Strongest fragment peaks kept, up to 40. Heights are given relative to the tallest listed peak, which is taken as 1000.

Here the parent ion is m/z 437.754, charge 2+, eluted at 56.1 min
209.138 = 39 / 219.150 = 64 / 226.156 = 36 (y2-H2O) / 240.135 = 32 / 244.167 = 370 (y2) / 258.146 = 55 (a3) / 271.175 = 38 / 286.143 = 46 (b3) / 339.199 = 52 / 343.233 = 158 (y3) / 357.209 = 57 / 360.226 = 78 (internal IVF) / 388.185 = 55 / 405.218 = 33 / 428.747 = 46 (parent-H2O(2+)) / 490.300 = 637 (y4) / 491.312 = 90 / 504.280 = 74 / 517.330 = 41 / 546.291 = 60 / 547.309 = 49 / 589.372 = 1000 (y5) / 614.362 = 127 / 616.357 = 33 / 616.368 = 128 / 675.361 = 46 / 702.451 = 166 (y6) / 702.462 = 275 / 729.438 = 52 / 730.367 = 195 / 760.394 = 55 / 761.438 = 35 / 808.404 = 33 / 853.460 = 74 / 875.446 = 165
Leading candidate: GDIVFVPK
How sure: very high, 99%
Alternative assignments: nothing close
Matched intensity: 58%
Bonds covered: 5 of 7
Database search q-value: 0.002
Observed mass: 873.493 Da

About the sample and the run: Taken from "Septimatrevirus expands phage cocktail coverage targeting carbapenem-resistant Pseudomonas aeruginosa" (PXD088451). The protease here was trypsin. The measurements were made on timsTOF HT.